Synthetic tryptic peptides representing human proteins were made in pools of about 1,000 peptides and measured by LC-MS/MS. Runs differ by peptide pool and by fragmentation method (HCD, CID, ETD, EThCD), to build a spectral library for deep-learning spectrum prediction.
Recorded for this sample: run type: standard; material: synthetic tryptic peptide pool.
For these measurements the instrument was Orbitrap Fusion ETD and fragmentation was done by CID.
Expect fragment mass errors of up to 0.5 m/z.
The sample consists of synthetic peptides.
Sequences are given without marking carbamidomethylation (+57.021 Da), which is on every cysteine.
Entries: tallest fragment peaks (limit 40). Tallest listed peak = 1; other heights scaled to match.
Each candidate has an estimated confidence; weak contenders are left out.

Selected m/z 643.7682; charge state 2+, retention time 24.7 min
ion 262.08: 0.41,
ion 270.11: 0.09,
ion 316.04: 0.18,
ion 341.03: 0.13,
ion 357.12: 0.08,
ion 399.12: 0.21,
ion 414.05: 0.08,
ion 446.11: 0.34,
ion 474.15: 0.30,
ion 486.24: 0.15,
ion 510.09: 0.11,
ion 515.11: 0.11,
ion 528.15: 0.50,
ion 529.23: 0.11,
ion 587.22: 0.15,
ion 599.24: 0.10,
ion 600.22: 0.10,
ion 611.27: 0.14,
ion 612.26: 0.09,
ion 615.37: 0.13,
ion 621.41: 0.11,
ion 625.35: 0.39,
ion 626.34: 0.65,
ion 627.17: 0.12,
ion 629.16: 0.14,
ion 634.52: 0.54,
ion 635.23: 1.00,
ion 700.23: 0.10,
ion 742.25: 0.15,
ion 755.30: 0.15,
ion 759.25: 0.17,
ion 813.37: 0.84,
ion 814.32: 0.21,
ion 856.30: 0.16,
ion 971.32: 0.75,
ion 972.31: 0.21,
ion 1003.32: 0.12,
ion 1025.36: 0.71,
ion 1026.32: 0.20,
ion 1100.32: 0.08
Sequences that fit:
1. WEDTNIEDQH (confidence 0.99)
Modifications: none
Molecular formula: C54H75N15O22
Calculated monoisotopic mass: 1285.5211 Da
Bonds covered: 7 of 9
Precursor neutral mass: 1285.522 Da
Cleavage: one end was not made by the enzyme
Residues whose order the peaks leave open: N5-I6, Q9-H10
Explained peaks: 971.32 (y8); 634.52 (precursor-H2O^2); 528.15 (y4); 399.12 (y3); 972.31 (y8 13C); 316.04 (b2); 759.25 (b6); 856.30 (y7); 486.24 (y8^2); 742.25 (b6-NH3); 755.30 (y6); 629.16 (b5-NH3); 1003.32 (b8); 529.23 (y4 13C); 510.09 (y4-H2O); 515.11 (b4-NH3); 1100.32 (y9); 414.05 (b3-NH3)